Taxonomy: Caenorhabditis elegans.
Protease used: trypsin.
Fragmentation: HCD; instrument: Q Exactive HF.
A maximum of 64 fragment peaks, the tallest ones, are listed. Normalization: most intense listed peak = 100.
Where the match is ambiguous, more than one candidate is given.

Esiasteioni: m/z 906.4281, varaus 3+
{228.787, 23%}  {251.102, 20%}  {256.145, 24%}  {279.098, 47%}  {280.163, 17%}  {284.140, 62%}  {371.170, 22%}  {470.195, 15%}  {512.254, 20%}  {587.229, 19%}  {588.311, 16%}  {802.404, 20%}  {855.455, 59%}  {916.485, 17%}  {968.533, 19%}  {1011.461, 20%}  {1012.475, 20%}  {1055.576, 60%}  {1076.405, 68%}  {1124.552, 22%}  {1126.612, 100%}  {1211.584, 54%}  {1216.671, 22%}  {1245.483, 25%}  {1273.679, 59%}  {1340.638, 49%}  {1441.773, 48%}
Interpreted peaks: 855.455: y7, 968.533: y8, 1055.576: y9, 1126.612: y10, 1273.679: y11, 1441.773: y13, 280.163: b3-H2O, 371.170: internal-SPW, 512.254: internal-PWID
Peptide call: ISPWIDC[Carbamidomethyl]DSSDPAFASLSEEHLLK
Confidence in the match: probable, 90%
Other candidates: n/a
Molecular formula: C120H181N29O41S | Calculated mass: 2716.2690 Da | Error: -2.4 ppm | Bond coverage: 6 of 23 | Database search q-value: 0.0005 | Source protein: Protein arginine N-methyltransferase 5 (prmt-5, P46580) | Residues: 127-150 | Organism: Caenorhabditis elegans | Measured neutral mass: 2716.262 Da | Residues the ladder does not order: I1-D11, P12-A13, S18-K24